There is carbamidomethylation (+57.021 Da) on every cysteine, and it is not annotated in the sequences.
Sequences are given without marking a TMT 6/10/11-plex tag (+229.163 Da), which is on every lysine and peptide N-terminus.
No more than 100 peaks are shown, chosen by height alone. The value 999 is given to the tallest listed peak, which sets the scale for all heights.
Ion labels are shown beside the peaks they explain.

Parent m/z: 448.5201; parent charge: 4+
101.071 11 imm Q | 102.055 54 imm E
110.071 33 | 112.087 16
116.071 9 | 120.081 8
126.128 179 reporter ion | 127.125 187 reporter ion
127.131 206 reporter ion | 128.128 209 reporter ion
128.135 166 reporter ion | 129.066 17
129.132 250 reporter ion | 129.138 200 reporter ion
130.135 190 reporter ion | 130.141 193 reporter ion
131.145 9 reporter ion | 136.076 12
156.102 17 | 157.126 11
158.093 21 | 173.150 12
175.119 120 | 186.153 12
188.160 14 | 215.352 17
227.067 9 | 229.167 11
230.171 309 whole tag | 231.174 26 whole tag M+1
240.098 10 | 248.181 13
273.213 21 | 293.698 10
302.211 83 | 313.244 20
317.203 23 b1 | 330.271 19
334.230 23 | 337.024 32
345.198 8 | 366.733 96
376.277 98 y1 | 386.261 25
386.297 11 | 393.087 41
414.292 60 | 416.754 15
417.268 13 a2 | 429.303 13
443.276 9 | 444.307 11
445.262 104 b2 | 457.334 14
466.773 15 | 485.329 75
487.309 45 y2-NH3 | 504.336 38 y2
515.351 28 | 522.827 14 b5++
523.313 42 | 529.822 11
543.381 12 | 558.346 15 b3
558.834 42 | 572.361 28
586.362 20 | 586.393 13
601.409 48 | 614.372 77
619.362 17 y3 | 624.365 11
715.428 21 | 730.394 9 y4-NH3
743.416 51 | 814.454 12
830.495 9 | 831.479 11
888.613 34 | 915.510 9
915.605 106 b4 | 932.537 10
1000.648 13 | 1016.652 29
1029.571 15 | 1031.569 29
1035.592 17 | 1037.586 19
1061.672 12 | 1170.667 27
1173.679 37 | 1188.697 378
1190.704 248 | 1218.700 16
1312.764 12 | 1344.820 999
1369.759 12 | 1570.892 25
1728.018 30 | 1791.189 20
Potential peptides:
#1 SQLKEQDQK | highly likely
Molecular formula: C69[13C]12H138N17[15N]3O24 | Theoretical neutral mass: 1790.0506 Da | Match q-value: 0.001 | Residues whose order the peaks leave open: none

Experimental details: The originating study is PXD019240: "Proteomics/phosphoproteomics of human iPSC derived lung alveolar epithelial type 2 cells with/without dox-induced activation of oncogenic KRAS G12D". Sampled organism(s): Homo sapiens. Experimental condition: strain: iPSC line with NKX2-1 GFP and SFTPC tdTomato reporters; material: iPSC-derived alveolar epithelial type 2 cells; genotype: doxycycline-inducible KRAS G12D in AAVS1; extract: whole proteome; tmt mix: doxycycline vs vehicle. Cleaved with trypsin. For these measurements the instrument was Q Exactive HF-X. These are deconvoluted peaks, so an ion of higher charge, the precursor included, can appear at its 1+ m/z.